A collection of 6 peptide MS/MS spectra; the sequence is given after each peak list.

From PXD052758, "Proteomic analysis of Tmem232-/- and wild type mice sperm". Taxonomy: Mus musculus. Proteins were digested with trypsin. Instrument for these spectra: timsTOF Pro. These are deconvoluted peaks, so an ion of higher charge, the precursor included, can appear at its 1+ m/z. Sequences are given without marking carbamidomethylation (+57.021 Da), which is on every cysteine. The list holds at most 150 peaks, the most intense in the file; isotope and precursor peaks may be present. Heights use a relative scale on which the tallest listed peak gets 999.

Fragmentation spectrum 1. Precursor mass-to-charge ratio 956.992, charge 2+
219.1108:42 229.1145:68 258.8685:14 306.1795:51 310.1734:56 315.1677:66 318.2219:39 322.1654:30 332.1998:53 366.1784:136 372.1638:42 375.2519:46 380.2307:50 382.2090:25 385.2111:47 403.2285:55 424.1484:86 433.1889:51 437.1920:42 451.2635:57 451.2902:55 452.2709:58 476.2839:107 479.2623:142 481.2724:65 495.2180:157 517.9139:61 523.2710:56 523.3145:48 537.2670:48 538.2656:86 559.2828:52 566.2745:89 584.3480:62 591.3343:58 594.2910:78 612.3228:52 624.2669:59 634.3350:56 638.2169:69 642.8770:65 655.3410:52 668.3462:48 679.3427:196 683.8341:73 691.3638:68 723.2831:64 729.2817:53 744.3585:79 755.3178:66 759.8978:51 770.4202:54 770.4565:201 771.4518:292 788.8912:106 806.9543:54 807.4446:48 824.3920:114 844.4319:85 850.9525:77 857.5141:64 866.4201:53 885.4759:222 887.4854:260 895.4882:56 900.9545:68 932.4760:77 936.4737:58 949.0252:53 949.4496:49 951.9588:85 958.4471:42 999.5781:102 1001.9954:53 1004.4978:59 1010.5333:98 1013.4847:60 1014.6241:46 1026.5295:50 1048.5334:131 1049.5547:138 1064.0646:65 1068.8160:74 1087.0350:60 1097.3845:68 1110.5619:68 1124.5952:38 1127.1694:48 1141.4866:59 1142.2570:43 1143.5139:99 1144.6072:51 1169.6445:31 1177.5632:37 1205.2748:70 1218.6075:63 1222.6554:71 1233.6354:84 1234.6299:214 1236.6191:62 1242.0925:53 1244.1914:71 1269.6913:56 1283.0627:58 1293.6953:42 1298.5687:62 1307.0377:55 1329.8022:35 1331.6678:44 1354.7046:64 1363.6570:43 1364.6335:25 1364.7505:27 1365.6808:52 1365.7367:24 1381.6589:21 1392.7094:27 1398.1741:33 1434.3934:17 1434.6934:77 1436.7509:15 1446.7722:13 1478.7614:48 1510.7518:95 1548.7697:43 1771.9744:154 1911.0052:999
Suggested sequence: FAFIAEWYDPNASLLR (fairly confident, 90%)
Modified residues: none
Backbone bonds with an ion: 8 of 15
Peak labels: 219.1108 = b2; 366.1784 = b3; 479.2623 = b4; 679.3427 = b6; 770.4565 = y7; 885.4759 = y8; 1048.5334 = y9; 1143.5139 = b9; 1234.6299 = y10; 1363.6570 = y11; 1434.6934 = y12

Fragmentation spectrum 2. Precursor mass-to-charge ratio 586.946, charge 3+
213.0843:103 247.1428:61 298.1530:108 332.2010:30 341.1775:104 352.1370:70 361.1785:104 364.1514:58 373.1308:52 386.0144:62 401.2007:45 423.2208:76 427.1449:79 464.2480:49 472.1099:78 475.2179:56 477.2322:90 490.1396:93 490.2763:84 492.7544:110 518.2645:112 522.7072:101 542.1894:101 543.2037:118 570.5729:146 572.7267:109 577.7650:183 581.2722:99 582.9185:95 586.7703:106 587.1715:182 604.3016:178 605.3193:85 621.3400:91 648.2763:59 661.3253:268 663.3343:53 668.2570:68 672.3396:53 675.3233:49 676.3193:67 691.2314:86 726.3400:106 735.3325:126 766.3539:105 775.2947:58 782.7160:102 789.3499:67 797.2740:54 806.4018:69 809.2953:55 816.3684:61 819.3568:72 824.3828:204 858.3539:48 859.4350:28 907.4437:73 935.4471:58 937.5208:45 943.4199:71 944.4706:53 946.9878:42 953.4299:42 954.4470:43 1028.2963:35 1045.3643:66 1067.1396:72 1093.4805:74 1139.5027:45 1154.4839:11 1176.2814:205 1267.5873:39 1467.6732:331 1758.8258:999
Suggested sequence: KYEAISNEYGDKEGR (confident, 99%)
Modified residues: none
Backbone bonds with an ion: 8 of 14
Peak labels: 361.1785 = y3; 364.1514 = int YEA; 401.2007 = int EAIS; 475.2179 = b4-NH3; 477.2322 = int YEAI; 577.7650 = y10(2+); 581.2722 = parent-NH3(3+); 604.3016 = y5; 605.3193 = b5; 661.3253 = y6; 675.3233 = b6-NH3; 806.4018 = b7; 824.3828 = y7; 907.4437 = a8; 935.4471 = b8; 953.4299 = y8; 1154.4839 = y10; 1267.5873 = y11; 1467.6732 = y13; 1758.8258 = parent

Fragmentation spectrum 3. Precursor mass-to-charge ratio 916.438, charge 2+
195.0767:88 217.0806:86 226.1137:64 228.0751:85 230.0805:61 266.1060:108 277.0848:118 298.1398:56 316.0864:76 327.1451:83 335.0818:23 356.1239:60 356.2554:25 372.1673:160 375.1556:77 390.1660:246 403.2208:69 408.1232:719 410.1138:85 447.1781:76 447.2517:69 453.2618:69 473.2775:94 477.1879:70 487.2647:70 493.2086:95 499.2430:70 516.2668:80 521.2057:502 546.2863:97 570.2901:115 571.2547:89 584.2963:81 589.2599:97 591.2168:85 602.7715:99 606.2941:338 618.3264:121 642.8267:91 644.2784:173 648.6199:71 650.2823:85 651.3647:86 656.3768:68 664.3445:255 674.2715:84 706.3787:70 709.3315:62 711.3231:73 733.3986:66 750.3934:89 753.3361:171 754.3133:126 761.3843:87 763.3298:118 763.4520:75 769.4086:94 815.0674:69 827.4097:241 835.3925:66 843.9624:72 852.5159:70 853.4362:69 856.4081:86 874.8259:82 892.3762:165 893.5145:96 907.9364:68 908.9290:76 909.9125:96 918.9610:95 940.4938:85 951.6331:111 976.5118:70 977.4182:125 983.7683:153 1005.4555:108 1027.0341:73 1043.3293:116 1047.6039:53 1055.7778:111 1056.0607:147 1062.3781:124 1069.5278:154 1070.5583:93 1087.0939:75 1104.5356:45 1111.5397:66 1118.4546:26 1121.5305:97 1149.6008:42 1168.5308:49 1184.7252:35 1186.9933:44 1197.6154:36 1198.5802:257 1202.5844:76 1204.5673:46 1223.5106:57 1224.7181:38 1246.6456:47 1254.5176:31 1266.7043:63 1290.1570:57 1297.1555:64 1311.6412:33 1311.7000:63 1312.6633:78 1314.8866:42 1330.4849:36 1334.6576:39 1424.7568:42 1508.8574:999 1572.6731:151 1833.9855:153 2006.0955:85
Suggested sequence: M[Oxidation]EMLIEELYAFMPAK (fairly confident, 90%); or MEM[Oxidation]LIEELYAFMPAK (doubtful, 10%)
Modified residues: oxidation on M1
Backbone bonds with an ion: 8 of 14
Peak labels (top candidate): 277.0848 = b2; 408.1232 = b3; 521.2057 = b4; 570.2901 = b5-CH4SO; 664.3445 = y6; 763.3298 = b6; 827.4097 = y7; 892.3762 = b7; 907.9364 = parent-NH3(2+); 940.4938 = y8; 1005.4555 = b8; 1069.5278 = y9; 1168.5308 = b9; 1198.5802 = y10; 1311.6412 = y11; 1424.7568 = y12

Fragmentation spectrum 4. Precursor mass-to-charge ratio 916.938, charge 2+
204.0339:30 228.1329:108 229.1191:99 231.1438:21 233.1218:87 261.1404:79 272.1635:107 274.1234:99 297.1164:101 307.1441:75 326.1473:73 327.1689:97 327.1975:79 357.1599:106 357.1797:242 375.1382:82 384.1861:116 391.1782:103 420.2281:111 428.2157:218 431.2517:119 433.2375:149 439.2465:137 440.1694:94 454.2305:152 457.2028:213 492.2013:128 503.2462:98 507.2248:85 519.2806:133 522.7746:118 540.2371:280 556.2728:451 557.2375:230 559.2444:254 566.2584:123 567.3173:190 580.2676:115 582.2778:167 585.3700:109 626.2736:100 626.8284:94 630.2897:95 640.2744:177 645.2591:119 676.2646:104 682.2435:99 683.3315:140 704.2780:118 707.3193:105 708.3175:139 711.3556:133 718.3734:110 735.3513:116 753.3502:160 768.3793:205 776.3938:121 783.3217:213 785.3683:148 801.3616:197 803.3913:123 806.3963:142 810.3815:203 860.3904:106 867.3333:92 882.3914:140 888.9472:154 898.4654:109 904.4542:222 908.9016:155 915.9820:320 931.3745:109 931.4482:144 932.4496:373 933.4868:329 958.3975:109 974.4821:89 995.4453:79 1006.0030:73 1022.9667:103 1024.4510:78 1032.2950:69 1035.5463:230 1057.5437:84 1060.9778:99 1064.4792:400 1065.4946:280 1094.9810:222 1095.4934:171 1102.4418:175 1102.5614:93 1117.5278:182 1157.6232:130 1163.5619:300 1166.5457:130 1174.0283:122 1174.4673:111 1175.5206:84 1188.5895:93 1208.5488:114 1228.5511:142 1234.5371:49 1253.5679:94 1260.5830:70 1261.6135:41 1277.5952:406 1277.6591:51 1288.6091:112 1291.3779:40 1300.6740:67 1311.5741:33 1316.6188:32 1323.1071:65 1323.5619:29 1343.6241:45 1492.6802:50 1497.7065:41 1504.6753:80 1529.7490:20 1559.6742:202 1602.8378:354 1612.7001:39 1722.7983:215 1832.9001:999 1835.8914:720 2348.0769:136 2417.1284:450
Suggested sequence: NVQDVNVCVGDNVCIK (fairly confident, 90%)
Modified residues: only the fixed ones
Backbone bonds with an ion: 7 of 15
Peak labels: 420.2281 = y3; 440.1694 = b4-NH3; 457.2028 = b4; 556.2728 = b5; 582.2778 = y10(2+); 630.2897 = y11-H2O(2+); 801.3616 = y14-H2O(2+); 810.3815 = y14(2+); 904.4542 = y8; 1064.4792 = y9; 1163.5619 = y10; 1260.5830 = y11-NH3; 1277.5952 = y11

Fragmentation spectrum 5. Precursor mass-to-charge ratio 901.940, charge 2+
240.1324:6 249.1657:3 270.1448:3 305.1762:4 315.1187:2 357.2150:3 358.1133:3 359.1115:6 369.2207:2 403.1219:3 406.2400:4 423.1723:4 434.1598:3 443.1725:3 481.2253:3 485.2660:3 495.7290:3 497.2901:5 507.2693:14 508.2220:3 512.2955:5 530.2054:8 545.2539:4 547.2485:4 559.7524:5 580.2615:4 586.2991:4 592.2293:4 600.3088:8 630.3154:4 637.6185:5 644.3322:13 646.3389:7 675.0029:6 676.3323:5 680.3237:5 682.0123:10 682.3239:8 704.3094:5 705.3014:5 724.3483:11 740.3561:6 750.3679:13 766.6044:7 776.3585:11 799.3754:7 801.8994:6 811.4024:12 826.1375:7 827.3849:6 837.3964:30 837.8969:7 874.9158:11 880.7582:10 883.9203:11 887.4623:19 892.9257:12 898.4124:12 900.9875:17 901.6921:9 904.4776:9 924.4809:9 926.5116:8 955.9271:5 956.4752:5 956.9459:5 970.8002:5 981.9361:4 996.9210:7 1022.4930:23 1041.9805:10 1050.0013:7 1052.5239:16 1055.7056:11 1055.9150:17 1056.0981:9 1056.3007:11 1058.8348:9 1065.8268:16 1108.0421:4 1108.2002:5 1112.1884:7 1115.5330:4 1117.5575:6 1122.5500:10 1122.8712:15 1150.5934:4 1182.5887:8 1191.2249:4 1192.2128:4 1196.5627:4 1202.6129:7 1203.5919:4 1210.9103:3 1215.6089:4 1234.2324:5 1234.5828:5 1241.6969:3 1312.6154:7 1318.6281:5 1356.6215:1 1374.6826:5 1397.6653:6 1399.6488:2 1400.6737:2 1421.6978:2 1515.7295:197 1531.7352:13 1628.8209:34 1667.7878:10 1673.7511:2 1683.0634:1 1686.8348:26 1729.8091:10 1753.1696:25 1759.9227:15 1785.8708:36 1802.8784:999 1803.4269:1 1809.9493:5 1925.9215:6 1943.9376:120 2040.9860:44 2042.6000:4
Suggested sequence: SSLPTDESVKDHTTTGK (fairly confident, 90%)
Modified residues: none
Backbone bonds with an ion: 8 of 16
Peak labels: 270.1448 = b3-H2O; 305.1762 = y3; 507.2693 = y5; 644.3322 = y6; 887.4623 = y8; 892.9257 = parent-H2O(2+); 898.4124 = b9-H2O; 1202.6129 = y11; 1397.6653 = b13; 1400.6737 = y13-H2O; 1515.7295 = y14; 1628.8209 = y15; 1802.8784 = parent

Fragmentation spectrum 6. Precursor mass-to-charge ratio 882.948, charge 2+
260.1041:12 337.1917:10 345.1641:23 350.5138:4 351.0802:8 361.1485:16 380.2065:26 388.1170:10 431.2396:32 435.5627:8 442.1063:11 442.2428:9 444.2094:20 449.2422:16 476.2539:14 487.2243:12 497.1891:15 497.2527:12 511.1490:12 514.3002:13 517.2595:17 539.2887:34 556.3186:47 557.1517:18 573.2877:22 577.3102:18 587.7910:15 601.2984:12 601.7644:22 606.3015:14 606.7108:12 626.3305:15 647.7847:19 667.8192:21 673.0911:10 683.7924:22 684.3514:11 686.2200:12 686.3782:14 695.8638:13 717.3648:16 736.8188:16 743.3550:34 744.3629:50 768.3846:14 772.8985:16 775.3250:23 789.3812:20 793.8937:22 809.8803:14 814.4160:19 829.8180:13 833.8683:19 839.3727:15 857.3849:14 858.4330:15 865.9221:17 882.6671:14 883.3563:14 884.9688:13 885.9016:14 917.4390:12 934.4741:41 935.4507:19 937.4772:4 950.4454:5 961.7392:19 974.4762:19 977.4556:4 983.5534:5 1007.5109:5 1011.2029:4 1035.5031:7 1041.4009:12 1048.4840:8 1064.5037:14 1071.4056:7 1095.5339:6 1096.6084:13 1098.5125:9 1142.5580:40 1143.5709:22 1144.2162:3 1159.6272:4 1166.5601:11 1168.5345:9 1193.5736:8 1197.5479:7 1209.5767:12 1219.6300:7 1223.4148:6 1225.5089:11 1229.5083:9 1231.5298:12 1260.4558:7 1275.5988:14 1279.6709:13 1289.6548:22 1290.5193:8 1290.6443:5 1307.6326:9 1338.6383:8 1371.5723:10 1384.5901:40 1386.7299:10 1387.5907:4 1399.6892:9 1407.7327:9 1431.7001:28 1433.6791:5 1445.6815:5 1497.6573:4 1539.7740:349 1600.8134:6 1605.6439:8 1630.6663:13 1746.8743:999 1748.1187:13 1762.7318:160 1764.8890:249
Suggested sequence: QPHLFHAYSQPGVQR (fairly confident, 90%)
Modified residues: none
Backbone bonds with an ion: 5 of 14
Peak labels: 345.1641 = b3-H2O; 442.2428 = y4-NH3; 476.2539 = b4; 539.2887 = y5-NH3; 556.3186 = y5; 606.3015 = b5-NH3; 743.3550 = b6-NH3; 917.4390 = y8-NH3; 934.4741 = y8; 977.4556 = b8-NH3; 1064.5037 = b9-NH3; 1142.5580 = y10; 1143.5709 = y10 13C; 1209.5767 = b10; 1289.6548 = y11; 1445.6815 = b13-NH3; 1539.7740 = y13; 1764.8890 = parent